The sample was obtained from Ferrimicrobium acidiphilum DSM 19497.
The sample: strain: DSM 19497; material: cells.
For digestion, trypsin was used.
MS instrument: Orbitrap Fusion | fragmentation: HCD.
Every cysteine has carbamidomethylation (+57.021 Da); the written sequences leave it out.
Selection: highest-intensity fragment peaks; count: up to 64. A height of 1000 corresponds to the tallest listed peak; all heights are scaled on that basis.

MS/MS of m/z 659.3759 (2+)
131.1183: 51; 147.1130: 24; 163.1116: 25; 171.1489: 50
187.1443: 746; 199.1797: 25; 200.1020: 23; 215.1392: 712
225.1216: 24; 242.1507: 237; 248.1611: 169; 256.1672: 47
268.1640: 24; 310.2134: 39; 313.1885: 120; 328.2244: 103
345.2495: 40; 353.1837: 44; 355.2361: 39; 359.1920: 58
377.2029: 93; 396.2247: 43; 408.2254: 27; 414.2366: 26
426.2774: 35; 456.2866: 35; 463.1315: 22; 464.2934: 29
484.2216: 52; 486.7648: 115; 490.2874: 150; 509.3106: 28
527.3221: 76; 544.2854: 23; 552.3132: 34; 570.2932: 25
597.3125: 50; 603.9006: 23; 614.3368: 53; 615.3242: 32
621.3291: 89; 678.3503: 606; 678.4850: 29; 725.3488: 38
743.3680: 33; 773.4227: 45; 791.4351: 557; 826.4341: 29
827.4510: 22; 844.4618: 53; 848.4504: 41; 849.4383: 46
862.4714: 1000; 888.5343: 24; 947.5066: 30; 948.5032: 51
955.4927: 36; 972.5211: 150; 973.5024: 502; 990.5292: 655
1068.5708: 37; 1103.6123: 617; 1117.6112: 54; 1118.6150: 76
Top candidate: TLIQALGMLETK (prob. 0.99)
Mods: none; Molecular formula: C58H104N14O18S; Mass error: -0.1 ppm; Bond coverage: 10 of 11; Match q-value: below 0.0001; Protein match: Putative propionyl-CoA carboxylase beta chain 5 (accD52, A0A0D8FUH9); Residues: 489-500; Protein's organism: Ferrimicrobium acidiphilum; Order not shown by the fragments: T1-L2
Peak identities: 147.1130 y1, 187.1443 a2, 200.1020 int. QA, 215.1392 b2, 242.1507 int. IQ, 248.1611 y2, 310.2134 b3-H2O, 313.1885 int. IQA, 328.2244 b3, 355.2361 int. LIQ, 359.1920 y3-H2O, 377.2029 y3, 396.2247 y7++, 456.2866 b4, 486.7648 y9-H2O++, 490.2874 y4, 509.3106 b5-H2O, 527.3221 b5, 552.3132 y10++, 621.3291 y5, 678.3503 y6, 773.4227 y7-H2O, 791.4351 y7, 844.4618 y8-H2O, 862.4714 y8, 972.5211 y9-H2O, 973.5024 y9-NH3, 990.5292 y9, 1103.6123 y10